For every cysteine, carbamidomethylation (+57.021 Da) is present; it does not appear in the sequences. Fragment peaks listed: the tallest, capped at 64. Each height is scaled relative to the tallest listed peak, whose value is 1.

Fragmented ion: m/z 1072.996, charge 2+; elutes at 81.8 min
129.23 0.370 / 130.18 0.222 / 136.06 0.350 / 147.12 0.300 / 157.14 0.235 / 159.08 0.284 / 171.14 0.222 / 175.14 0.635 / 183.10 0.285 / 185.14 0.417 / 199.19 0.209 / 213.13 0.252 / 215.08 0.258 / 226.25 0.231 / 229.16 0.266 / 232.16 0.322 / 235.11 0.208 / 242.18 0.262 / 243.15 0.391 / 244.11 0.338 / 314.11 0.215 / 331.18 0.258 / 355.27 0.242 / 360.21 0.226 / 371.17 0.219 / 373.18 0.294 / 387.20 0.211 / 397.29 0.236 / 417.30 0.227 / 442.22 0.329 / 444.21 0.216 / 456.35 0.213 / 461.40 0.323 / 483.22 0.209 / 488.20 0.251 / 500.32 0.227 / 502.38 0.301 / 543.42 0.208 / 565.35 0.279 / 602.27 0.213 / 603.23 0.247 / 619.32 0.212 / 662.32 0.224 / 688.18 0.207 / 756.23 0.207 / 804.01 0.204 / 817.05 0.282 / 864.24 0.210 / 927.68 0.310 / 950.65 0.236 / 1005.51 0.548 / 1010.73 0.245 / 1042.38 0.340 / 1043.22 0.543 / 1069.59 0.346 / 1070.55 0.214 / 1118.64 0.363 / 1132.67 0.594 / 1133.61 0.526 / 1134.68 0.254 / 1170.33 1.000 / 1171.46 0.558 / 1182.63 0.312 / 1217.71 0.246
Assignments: [(129.23, "y1-H2O"), (147.12, "y1"), (229.16, "b2-H2O"), (331.18, "y3"), (373.18, "b4-H2O"), (565.35, "y5"), (619.32, "b6"), (662.32, "y6-H2O"), (864.24, "b9"), (1069.59, "y10"), (1070.55, "y10 isotope"), (1182.63, "y11")]
Proposed sequence: MDSGVETGSVIGGQFDSM(ox)LAK [very likely, 90%]
PTMs: oxidation on M18 | Monoisotopic mass: 2143.9766 Da | Backbone bonds with an ion: 7 of 20 | Protein: Biotin-dependent acyl-coenzyme A carboxylase alpha3 subunit (accA3, I7G6G9) | Protein positions: 374-394 | Taxon: Mycolicibacterium smegmatis | Measured neutral mass: 2143.977 Da | Residues the ladder does not order: M1-E6, T7-S9, G12-D16, S17-M18, L19-A20

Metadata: The sample was taken from Mycolicibacterium smegmatis. Experimental condition: material: whole cells; medium: Middlebrook 7H9; time: mid-exponential phase (OD600 0.8); genotype: wild type. Protease: trypsin. Instrument used: Orbitrap Fusion. The fragment scans are low resolution (about ±0.5 m/z).